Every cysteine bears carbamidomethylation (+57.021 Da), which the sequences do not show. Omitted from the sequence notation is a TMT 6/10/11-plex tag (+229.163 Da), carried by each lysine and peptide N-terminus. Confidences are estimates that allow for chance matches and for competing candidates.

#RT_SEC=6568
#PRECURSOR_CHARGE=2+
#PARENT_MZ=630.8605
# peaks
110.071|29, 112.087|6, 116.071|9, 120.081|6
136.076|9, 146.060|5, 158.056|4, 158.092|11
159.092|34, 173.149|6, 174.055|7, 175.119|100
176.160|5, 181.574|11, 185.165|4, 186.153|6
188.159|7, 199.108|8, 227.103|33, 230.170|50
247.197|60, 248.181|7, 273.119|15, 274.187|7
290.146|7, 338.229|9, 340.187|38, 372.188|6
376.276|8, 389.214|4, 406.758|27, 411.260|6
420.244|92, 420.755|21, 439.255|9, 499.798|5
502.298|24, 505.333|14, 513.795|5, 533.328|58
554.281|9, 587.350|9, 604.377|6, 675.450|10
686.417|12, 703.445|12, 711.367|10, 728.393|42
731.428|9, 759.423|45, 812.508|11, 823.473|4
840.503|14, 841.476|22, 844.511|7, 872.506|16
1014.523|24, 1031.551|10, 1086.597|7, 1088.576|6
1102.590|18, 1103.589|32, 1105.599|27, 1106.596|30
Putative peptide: W[+3.9949]LPELVDR (good)
Formula: C55[13C]4H94N13[15N]O16; Calculated monoisotopic mass: 1259.7077 Da; Precursor mass error: -1.0 ppm; Explained intensity: 58%; Cleavages seen: 6 of 7; Neutral mass: 1259.706 Da
Ions assigned: 175.12 is y1 +R, 290.15 is y2 +D, 389.21 is y3 +V, 502.30 is y4 +L, 728.39 is y6 +PE, 841.48 is y7 +L, 420.24 is b1 +W[+3.9949], 533.33 is b2 +L, 759.42 is b4 +PE, 872.51 is b5 +L, 1086.60 is b7 +VD, 158.09 is y1-NH3, 273.12 is y2-NH3, 372.19 is y3-NH3, 711.37 is y6-NH3, 823.47 is y7-H2O, 505.33 is a2, 731.43 is a4, 844.51 is a5, 199.11 is internal-PE-CO, 227.10 is internal-PE, 340.19 is internal-LPE, 439.26 is internal-PELV, 554.28 is internal-PELVD, 112.09 is immonium R-NH3, 159.09 is immonium W, 230.17 is intact tag

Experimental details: The sample was prepared from Mus musculus. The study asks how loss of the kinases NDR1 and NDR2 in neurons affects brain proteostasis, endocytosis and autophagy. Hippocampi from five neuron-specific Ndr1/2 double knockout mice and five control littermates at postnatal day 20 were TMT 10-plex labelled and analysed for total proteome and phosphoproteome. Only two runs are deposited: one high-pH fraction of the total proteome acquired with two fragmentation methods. Protease used: trypsin. Acquired on Orbitrap Eclipse with HCD.